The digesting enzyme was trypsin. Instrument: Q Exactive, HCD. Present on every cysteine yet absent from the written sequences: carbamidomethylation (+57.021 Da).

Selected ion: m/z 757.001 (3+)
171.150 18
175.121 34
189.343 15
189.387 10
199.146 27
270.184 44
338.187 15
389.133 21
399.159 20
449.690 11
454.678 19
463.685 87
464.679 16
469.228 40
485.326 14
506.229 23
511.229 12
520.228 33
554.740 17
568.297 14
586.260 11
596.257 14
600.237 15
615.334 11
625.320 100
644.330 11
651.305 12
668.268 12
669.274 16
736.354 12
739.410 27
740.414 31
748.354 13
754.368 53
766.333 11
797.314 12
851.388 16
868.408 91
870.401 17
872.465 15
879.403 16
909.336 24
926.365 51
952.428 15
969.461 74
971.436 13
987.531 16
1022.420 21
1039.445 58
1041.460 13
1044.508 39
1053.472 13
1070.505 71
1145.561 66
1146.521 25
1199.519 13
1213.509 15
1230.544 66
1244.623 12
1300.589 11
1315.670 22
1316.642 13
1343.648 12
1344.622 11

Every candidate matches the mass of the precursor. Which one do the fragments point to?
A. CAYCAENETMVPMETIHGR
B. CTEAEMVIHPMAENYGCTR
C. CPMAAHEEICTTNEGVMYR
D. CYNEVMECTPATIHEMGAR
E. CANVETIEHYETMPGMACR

C, sequence CPMAAHEEICTTNEGVMYR.

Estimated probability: 0.99
Matched peaks:
- 175.12: y1
- 338.19: y2
- 389.13: b3
- 399.16: b7^2
- 454.68: b8-18^2
- 463.69: b8^2
- 469.23: y3
- 511.23: b9-18^2
- 520.23: b9^2
- 568.30: y4
- 600.24: b10^2
- 625.32: y5
- 668.27: b6
- 736.35: y6-18
- 754.37: y6
- 797.31: b7
- 851.39: y7-17
- 868.41: y7
- 926.37: b8
- 952.43: y8-17
- 969.46: y8
- 1039.45: b9
- 1053.47: y9-17
- 1070.51: y9
- 1213.51: y10-17
- 1230.54: y10
- 1343.65: y11